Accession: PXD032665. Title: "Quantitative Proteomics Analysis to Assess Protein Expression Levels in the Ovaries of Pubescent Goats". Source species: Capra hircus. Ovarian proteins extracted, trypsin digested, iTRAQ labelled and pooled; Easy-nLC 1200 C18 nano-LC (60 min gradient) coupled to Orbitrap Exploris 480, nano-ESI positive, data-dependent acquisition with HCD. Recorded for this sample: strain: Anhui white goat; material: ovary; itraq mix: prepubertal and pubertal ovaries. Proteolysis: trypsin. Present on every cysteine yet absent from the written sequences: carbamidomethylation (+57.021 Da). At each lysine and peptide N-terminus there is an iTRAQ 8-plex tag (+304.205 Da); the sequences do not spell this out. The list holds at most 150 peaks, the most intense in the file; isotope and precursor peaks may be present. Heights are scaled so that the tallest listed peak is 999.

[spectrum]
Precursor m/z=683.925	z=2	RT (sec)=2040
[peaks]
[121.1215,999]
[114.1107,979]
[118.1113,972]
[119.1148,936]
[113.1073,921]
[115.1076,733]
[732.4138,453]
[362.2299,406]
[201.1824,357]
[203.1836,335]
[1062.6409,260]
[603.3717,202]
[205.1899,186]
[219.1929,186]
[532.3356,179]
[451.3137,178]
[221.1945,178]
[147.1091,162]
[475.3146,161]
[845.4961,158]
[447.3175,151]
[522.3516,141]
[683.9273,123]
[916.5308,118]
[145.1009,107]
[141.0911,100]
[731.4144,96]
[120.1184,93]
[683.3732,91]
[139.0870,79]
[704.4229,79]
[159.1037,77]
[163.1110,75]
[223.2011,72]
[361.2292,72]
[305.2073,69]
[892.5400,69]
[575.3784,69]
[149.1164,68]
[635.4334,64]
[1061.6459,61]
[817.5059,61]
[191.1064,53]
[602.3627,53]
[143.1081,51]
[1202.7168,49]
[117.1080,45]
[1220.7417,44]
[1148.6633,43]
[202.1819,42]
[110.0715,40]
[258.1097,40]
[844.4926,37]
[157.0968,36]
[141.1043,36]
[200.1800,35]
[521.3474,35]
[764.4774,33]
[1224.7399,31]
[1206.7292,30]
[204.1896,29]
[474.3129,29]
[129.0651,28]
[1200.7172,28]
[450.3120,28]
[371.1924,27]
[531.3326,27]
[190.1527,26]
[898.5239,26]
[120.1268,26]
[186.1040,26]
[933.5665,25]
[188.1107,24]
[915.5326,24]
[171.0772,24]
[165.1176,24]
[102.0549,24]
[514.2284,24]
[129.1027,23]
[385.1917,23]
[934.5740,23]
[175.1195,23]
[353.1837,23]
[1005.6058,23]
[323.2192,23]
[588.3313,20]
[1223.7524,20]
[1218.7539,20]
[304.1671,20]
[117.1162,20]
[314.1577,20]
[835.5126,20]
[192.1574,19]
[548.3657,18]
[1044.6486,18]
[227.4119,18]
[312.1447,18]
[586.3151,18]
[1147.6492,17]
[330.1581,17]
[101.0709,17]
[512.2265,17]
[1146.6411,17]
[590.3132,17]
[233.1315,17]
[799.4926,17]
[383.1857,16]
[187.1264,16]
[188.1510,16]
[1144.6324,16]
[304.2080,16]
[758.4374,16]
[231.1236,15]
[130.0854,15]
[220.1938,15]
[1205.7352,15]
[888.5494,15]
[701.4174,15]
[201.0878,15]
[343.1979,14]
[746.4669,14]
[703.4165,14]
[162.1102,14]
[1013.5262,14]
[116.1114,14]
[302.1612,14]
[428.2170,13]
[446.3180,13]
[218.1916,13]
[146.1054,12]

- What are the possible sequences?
  * GLGAEIAK [99%]

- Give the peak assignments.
  102.0549 imm E; 113.1073 reporter; 114.1107 reporter; 115.1076 reporter; 116.1114 reporter; 117.1080 reporter; 117.1162 reporter; 118.1113 reporter; 119.1148 reporter; 120.1184 reporter; 121.1215 reporter; 362.2299 b1; 371.1924 int(LGAE); 447.3175 a2; 451.3137 y1; 475.3146 b2; 522.3516 y2; 532.3356 b3; 575.3784 a4; 603.3717 b4; 635.4334 y3; 683.9273 precursor^2; 704.4229 a5; 732.4138 b5; 746.4669 y4-H2O; 764.4774 y4; 817.5059 y5-H2O; 835.5126 y5; 845.4961 b6; 892.5400 y6; 898.5239 b7-H2O; 916.5308 b7